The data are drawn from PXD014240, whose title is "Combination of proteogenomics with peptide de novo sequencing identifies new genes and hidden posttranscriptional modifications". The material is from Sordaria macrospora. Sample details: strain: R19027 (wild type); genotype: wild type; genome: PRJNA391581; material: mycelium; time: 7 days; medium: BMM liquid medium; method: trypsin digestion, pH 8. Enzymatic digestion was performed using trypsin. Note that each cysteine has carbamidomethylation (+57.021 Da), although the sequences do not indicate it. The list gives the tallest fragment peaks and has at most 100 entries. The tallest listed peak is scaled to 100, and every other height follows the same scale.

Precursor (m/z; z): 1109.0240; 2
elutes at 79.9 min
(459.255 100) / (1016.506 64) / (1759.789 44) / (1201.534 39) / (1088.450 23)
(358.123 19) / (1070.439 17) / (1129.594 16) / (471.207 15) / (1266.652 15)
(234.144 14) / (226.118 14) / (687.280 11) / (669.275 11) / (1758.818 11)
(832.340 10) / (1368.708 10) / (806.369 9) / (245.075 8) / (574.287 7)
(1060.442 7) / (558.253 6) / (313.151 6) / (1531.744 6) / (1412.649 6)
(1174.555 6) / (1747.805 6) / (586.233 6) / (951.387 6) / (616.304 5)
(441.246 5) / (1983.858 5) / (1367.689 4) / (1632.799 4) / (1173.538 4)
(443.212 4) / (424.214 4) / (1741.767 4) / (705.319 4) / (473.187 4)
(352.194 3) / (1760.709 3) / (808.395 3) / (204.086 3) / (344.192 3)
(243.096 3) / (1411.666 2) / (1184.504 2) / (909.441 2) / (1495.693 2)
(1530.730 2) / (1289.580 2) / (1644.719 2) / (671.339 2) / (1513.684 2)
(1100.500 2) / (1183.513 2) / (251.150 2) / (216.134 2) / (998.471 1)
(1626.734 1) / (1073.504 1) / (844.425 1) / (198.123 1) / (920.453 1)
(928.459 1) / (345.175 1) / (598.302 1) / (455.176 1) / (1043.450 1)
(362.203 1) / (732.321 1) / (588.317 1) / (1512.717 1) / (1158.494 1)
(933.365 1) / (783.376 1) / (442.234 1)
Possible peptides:
1) [Acetyl]-AEDLDTYTHLPLTMDPQSK: confident
Formula: C96H149N23O35S
Calculated monoisotopic mass: 2216.0307 Da
Mass error: +1.2 ppm
Assignments:
PQ-CO internal: 198.123
y2-H2O: 216.134
PQ internal: 226.118
y2: 234.144
b2: 243.096
ED internal: 245.075
HL internal: 251.150
PQS internal: 313.151
y3-H2O: 344.192
y3-NH3: 345.175
THL internal: 352.194
b3: 358.123
y3: 362.203
y4-H2O: 441.246
y4-NH3: 442.234
a4: 443.212
y4: 459.255
b4: 471.207
EDLD internal: 473.187
y5: 574.287
b5: 586.233
b6-H2O: 669.275
b6: 687.280
y6: 705.319
y7: 806.369
b7-H2O: 832.340
b8: 951.387
y9: 1016.506
b9-H2O: 1070.439
b9: 1088.450
p-NH3^2+: 1100.500
y10: 1129.594
a10: 1173.538
b10-H2O: 1183.513
b10: 1201.534
y11: 1266.652
y12: 1367.689
b12: 1411.666
b13: 1512.717